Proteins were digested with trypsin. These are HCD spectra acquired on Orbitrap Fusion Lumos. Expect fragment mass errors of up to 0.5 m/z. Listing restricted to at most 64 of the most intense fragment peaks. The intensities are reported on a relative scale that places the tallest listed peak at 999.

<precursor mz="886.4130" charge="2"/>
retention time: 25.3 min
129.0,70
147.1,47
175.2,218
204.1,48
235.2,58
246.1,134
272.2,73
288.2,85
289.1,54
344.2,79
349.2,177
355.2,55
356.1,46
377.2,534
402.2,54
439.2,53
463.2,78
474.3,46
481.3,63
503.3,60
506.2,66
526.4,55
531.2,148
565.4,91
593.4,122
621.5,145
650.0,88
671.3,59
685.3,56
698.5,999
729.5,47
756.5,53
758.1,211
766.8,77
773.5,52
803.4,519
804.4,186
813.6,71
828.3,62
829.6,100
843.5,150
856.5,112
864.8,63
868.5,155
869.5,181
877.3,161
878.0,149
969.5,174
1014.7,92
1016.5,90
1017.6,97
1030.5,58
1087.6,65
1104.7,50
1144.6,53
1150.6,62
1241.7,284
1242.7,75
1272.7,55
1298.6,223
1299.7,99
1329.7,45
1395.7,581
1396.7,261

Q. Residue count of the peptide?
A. The peptide is 17 residues long.

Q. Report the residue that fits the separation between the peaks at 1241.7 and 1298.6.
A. The residue mass of glycine (G) is 57.0, which matches the gap of 56.9.

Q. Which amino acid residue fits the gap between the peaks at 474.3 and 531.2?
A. A residue mass of 57.0, that of glycine (G), matches the observed gap of 56.9.

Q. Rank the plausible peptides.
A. (pyro)-QQHPGPGGNIPAEMEAR
Certainty: very strong
Other contenders: none found

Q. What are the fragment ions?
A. 175.2 -> y(1), 246.1 -> y(2), 506.2 -> y(4), 803.4 -> y(7), 1030.5 -> y(9), 1087.6 -> y(10), 1144.6 -> y(11), 1241.7 -> y(12), 621.5 -> y(12)++, 1298.6 -> y(13), 650.0 -> y(13)++, 1395.7 -> y(14), 698.5 -> y(14)++, 766.8 -> y(15)++, 377.2 -> b(3), 474.3 -> b(4), 531.2 -> b(5), 685.3 -> b(7), 856.5 -> b(9), 969.5 -> b(10), 758.1 -> y(15)-H2O++, 349.2 -> a(3), 503.3 -> a(5), 877.3 -> precursor-H2O++, 804.4 -> y(7) isotope, 1242.7 -> y(12) isotope, 1299.7 -> y(13) isotope, 1396.7 -> y(14) isotope

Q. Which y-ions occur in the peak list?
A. y1, y2, y4, y7, y9, y10, y11, y12, y13, y14 and y15.

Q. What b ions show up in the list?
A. b3, b4, b5, b7, b9 and b10.

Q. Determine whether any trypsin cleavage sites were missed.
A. The peptide contains none.